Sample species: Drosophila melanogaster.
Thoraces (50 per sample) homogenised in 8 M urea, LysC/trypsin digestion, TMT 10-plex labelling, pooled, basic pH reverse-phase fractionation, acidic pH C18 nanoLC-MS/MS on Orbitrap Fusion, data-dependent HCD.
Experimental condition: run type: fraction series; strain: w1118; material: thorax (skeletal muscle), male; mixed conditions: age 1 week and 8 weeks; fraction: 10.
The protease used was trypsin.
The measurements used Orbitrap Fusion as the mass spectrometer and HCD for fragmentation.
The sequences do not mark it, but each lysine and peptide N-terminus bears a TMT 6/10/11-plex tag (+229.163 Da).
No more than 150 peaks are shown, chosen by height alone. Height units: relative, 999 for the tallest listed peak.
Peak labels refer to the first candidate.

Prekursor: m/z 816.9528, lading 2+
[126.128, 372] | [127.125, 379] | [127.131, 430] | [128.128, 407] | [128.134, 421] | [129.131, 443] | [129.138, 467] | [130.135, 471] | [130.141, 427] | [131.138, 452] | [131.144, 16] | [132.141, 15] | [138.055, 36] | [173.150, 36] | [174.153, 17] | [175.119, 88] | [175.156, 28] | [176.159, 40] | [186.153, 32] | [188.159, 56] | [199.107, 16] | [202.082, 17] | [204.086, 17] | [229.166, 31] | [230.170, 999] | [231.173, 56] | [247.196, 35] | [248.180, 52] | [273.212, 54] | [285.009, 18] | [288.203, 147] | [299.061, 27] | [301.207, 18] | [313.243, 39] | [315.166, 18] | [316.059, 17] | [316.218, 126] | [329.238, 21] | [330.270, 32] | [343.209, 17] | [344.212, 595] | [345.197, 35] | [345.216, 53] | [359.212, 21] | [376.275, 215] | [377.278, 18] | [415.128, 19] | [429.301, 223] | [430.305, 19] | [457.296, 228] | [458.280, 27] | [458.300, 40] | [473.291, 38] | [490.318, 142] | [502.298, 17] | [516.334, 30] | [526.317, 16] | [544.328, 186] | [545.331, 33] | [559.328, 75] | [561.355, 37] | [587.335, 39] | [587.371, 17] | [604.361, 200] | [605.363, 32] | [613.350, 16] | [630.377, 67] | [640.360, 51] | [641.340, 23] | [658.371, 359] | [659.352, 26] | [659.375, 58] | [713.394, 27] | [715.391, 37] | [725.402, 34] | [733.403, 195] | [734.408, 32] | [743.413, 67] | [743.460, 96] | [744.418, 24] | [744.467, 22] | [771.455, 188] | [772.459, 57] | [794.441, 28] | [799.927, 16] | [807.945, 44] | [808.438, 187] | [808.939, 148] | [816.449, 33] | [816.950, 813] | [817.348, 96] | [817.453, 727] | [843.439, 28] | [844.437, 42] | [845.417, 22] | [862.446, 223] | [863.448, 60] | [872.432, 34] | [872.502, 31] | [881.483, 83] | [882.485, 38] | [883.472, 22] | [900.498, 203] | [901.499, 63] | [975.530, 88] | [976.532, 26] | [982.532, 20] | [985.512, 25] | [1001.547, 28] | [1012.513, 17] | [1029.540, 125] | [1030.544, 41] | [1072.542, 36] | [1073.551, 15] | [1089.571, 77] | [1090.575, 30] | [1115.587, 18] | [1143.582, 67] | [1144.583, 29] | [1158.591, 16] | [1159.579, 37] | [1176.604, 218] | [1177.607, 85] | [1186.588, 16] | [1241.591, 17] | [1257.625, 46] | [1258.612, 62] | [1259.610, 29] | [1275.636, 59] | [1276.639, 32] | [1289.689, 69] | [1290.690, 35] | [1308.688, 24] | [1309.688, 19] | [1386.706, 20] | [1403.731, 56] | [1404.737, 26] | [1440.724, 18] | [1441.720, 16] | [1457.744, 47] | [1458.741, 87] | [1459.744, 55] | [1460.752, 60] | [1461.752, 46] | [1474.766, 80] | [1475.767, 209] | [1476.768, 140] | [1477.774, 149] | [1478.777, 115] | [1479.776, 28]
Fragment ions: y1+ 376.275, y2+ 490.318, y3+ 604.361, y4+ 733.403, y5+ 862.446, y6+ 975.530, y7+ 1089.571, y8+ 1176.604, y9+ 1289.689, b1+ 344.212, b2+ 457.296, b3+ 544.328, b4+ 658.371, b5+ 771.455, b6+ 900.498, b7+ 1029.540, b8+ 1143.582, b9+ 1257.625, y2-NH3+ 473.291, y3-NH3+ 587.335, y4-H2O+ 715.391, y5-H2O+ 844.437, y5-NH3+ 845.417, y7-NH3+ 1072.542, y8-H2O+ 1158.591, y8-NH3+ 1159.579, b3-H2O+ 526.317, b4-H2O+ 640.360, b4-NH3+ 641.340, b6-NH3+ 883.472, b7-NH3+ 1012.513, a1+ 316.218, a2+ 429.301, a3+ 516.334, a4+ 630.377, a5+ 743.460, a6+ 872.502, a7+ 1001.547, a8+ 1115.587, prec-H2O++ 807.945, prec-NH3++ 808.438, prec++ 816.950, int(SN) 202.082, int(ISN) 315.166, whole tag 230.170, reporter ion 126.128, reporter ion 127.125, reporter ion 127.131, reporter ion 128.128, reporter ion 128.134, reporter ion 129.131, reporter ion 129.138, reporter ion 130.135, reporter ion 130.141, reporter ion 131.138, reporter ion 131.144, reporter ion M+1 132.141, whole tag M+1 231.173, b1+ M+1 345.216, y1+ M+1 377.278, a2+ M+1 430.305, b2+ M+1 458.300, b3+ M+1 545.331, y3+ M+1 605.363, b4+ M+1 659.375, y4+ M+1 734.408, a5+ M+1 744.467, b5+ M+1 772.459, prec-NH3++ M+1 808.939, prec++ M+1 817.453, y5+ M+1 863.448, b6+ M+1 901.499, y6+ M+1 976.532, b7+ M+1 1030.544, y7-NH3+ M+1 1073.551, y7+ M+1 1090.575, b8+ M+1 1144.583, y8+ M+1 1177.607, y9+ M+1 1290.690
Peptide matches:
* NISNIEENNK | very strong, 99%
Modifications: only the fixed ones; Elemental formula: C63[13C]8H119N17[15N]2O24; Theoretical neutral mass: 1631.8884 Da; Mass error: +1.6 ppm; Share of listed intensity explained: 80%; Bond coverage: 9 of 9; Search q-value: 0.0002; Source protein: E3 ubiquitin-protein ligase Ufd4 (Ufd4, Q9VL06); Order taken from the database: none